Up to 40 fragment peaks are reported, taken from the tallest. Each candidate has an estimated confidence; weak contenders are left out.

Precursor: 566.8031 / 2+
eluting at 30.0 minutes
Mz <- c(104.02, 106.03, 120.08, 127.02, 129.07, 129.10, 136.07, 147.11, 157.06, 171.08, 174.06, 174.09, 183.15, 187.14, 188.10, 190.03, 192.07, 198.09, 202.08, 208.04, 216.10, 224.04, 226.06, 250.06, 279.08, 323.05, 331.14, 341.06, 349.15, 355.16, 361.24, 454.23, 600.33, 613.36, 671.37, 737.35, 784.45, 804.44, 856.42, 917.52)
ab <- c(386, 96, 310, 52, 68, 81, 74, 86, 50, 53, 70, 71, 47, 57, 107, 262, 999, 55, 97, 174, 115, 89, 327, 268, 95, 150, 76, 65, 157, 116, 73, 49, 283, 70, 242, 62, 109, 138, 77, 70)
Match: NSFIAPEQVK
ID confidence: confident
Competing matches: none close
Elemental formula: C51H81N13O16; Precursor mass error: -0.7 ppm; Share of listed intensity explained: 29%; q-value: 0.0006; Neutral mass: 1131.592 Da
Identified fragments:
120.08 → immonium F
129.10 → y1-18
147.11 → y1
174.09 → a2
202.08 → b2
331.14 → b3-18
349.15 → b3
355.16 → internal-PEQ
454.23 → internal-PEQV
600.33 → y5
671.37 → y6
784.45 → y7

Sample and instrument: Digestion was done with trypsin. The experiment used Q Exactive HF as its mass spectrometer.